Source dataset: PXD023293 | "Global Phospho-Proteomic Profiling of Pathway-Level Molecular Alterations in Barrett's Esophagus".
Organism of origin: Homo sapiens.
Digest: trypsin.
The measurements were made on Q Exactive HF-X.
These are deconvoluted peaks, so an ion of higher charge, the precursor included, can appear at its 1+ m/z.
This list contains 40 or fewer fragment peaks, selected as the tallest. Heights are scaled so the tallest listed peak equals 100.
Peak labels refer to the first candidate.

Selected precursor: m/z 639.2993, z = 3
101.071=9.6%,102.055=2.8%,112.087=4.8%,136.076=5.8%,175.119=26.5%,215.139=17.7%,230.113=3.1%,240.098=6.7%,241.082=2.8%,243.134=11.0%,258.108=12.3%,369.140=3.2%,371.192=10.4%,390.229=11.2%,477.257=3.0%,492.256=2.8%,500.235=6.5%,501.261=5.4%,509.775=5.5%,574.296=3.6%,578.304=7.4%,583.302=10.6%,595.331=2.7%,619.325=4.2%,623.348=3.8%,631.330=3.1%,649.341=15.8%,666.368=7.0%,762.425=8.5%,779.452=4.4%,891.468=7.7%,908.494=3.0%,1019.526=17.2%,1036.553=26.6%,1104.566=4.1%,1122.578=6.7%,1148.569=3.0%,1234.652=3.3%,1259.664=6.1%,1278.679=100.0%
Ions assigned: b5 = 619.33; imm E = 102.06; imm R-17 = 112.09; imm Y = 136.08
Sequences that fit:
1. (+229.16)-GGSTSYGTGSETESPRN (0.60)
2. another sequence or form (0.40)